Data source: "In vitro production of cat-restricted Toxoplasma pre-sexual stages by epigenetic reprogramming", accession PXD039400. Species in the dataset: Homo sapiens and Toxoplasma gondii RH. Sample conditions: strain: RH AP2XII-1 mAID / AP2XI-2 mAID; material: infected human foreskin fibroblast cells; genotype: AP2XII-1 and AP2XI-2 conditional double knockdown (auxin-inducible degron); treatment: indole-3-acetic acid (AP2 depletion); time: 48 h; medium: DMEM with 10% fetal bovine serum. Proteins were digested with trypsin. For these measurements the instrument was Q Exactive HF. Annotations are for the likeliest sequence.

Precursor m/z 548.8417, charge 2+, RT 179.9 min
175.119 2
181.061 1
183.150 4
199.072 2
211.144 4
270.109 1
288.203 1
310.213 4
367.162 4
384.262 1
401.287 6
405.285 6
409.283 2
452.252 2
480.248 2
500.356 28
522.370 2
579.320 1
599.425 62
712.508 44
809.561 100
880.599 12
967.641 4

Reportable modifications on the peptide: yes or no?
None to report.

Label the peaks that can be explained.
175.119 is y1 +R; 288.203 is y2 +L; 401.287 is y3 +L; 500.356 is y4 +V; 599.425 is y5 +V; 712.508 is y6 +L; 809.561 is y7 +P; 405.285 is y7++; 880.599 is y8 +A; 384.262 is y3-NH3; 199.072 is b2-H2O; 270.109 is b3-H2O; 367.162 is b4-H2O; 480.248 is b5-H2O; 579.320 is b6-H2O; 183.150 is int. PL-CO; 211.144 is int. PL; 310.213 is int. PLV; 409.283 is int. PLVV; 522.370 is int. PLVVL

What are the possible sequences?
ESAPLVVLLR
Probability: 99%

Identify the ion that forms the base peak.
At m/z 809.561: y7, corresponding to the last 7 residues (PLVVLLR), charge 1+.

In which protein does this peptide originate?
40S ribosomal protein S4 (TgIb.0120c, A0ABF7PGW4, Toxoplasma gondii), residues 40 to 49.